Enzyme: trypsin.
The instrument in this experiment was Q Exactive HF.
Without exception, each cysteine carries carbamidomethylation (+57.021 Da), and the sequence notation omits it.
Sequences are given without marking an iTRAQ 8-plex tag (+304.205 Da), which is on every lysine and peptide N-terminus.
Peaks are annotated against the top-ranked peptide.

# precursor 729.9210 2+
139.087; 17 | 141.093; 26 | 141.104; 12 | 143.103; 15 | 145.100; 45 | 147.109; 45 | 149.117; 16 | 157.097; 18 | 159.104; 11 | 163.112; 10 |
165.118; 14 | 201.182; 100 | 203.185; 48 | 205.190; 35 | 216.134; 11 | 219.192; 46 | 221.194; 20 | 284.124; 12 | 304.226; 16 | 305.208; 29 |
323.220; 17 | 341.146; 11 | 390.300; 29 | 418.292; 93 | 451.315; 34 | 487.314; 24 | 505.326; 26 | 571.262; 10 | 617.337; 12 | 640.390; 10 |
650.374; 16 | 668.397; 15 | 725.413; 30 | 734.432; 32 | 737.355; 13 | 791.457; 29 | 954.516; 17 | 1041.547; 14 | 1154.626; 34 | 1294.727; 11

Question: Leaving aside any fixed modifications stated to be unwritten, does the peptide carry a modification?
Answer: No.

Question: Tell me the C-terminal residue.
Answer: K, that is, lysine.

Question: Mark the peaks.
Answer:
y1	451.315
y4	734.432
y5	791.457
y6	954.516
y7	1041.547
b1	418.292
b2	505.326
b3	668.397
b4	725.413
b2-H2O	487.314
b3-H2O	650.374
a1	390.300
a3	640.390
int(PGE)	284.124
int(GPGE)	341.146

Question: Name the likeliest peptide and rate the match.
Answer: LSYGPGEK (prob. 0.98)